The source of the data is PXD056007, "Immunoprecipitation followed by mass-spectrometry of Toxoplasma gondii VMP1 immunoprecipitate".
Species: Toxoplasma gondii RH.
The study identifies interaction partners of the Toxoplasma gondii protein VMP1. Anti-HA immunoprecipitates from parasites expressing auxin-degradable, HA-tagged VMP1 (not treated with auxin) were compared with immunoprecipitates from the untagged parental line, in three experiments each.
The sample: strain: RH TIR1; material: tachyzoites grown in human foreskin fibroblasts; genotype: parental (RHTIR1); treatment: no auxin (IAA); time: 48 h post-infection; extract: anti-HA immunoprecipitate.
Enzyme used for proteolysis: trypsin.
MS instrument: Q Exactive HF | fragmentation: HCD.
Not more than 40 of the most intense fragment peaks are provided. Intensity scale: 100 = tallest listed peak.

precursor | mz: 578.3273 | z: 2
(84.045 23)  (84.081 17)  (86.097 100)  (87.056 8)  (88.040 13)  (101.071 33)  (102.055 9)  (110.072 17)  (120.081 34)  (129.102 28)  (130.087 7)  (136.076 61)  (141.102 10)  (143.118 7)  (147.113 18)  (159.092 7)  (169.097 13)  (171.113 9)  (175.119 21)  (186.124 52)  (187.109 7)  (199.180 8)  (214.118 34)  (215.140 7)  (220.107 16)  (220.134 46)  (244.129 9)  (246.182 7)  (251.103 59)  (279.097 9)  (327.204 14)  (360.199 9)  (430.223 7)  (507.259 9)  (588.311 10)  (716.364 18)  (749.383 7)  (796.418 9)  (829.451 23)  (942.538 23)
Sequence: NVLLQIDNAR
Confidence: possible, 50%
Other contenders: NVILQIDNAR [possible, 50%]
Mass alone cannot separate the I and L versions.
What each peak is under the best match:
(84.045 23) [immonium Q-17]  (84.081 17) [none]  (86.097 100) [immonium L/I]  (87.056 8) [a1]  (88.040 13) [immonium D]  (101.071 33) [immonium Q]  (102.055 9) [none]  (110.072 17) [none]  (120.081 34) [none]  (129.102 28) [none]  (130.087 7) [none]  (136.076 61) [none]  (141.102 10) [none]  (143.118 7) [none]  (147.113 18) [none]  (159.092 7) [none]  (169.097 13) [none]  (171.113 9) [none]  (175.119 21) [y1]  (186.124 52) [a2]  (187.109 7) [none]  (199.180 8) [none]  (214.118 34) [b2]  (215.140 7) [none]  (220.107 16) [none]  (220.134 46) [none]  (244.129 9) [none]  (246.182 7) [none]  (251.103 59) [none]  (279.097 9) [none]  (327.204 14) [b3]  (360.199 9) [y3]  (430.223 7) [none]  (507.259 9) [none]  (588.311 10) [y5]  (716.364 18) [y6]  (749.383 7) [none]  (796.418 9) [none]  (829.451 23) [y7]  (942.538 23) [y8]